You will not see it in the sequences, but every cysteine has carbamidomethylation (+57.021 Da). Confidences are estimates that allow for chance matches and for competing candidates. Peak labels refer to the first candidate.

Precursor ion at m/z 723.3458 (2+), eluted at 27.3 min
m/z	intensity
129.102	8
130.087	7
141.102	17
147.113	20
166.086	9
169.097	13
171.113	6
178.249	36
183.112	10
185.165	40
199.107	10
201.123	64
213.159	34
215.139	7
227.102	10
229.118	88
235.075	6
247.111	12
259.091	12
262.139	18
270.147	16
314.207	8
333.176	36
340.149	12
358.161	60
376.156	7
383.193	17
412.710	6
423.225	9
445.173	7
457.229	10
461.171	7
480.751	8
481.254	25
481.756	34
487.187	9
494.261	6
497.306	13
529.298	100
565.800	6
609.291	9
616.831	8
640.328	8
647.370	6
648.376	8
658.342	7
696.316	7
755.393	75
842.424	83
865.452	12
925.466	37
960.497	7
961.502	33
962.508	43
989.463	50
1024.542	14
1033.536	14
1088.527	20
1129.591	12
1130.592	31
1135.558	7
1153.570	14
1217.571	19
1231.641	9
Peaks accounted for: {"y1": 147.113, "y2": 262.139, "y3": 333.176, "y5": 529.298, "y6": 658.342, "y7": 755.393, "y8": 842.424, "y9": 989.463, "y10": 1088.527, "y11": 1217.571, "y11^2": 609.291, "b2": 229.118, "b3": 358.161, "b4": 457.229, "y1-H2O": 129.102, "y1-NH3": 130.087, "y6-H2O": 640.328, "y8-H2O^2": 412.710, "y9-CH4SO": 925.466, "y11-CH4SO": 1153.570, "b3-H2O": 340.149, "a2": 201.123, "VA internal": 171.113, "PE-CO internal": 199.107, "PE internal": 227.102, "M(ox)S internal": 235.075, "VM(ox) internal": 247.111, "EE internal": 259.091, "EVM(ox) internal": 376.156, "PVAD internal": 383.193, "PEPV internal": 423.225, "M(ox)SPE internal": 461.171, "PEPVA internal": 494.261}
First choice: VEEVM(ox)SPEPVADK 99%
Calculated monoisotopic mass: 1444.6756 Da
Intensity explained: 63%
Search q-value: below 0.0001
Precursor neutral mass: 1444.677 Da
Stretches of unproven order: V1-E2, P9-V10

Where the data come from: The sample analysed here came from Moorella thermoacetica ATCC 39073. Recorded for this sample: strain: ATCC 39073. Protease: trypsin. Instrument: Orbitrap Fusion Lumos, HCD.